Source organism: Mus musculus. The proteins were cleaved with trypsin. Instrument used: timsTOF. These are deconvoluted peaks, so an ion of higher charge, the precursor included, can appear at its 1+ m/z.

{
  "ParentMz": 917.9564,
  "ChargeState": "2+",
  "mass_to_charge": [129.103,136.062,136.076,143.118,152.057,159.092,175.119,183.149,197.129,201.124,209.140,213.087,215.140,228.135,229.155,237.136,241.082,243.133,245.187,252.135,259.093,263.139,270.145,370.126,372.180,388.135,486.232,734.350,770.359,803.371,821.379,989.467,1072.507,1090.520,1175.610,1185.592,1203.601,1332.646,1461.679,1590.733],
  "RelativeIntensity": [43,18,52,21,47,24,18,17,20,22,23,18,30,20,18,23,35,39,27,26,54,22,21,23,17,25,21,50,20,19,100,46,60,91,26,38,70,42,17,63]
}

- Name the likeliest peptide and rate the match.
  DRDVTFSPATIEEELI
Certainty: 99%

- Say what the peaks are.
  {"821.379": "b7", "1090.520": "b10", "1203.601": "b11", "1590.733": "b14", "1072.507": "b10-H2O", "259.093": "int. EE", "734.350": "b6", "989.467": "b9", "1332.646": "b12", "243.133": "int. IE", "1185.592": "b11-H2O", "241.082": "int. EE-H2O", "215.140": "int. TI", "245.187": "y2", "1175.610": "a11", "252.135": "int. PAT-H2O", "388.135": "int. EEE", "370.126": "int. EEE-H2O", "201.124": "int. VT", "486.232": "b4", "270.145": "int. PAT", "197.129": "int. TI-H2O", "803.371": "b7-H2O", "1461.679": "b13", "372.180": "int. IEE"}

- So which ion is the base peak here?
  The annotation at m/z 821.379 is b7, which stands for the first 7 residues (DRDVTFS), charge 1+.

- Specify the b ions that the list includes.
  b4, b6, b7, b9, b10, b11, b12, b13 and b14.

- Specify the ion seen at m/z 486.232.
  The peak at m/z 486.232 belongs to b4, i.e. the first 4 residues (DRDV), charge 1+.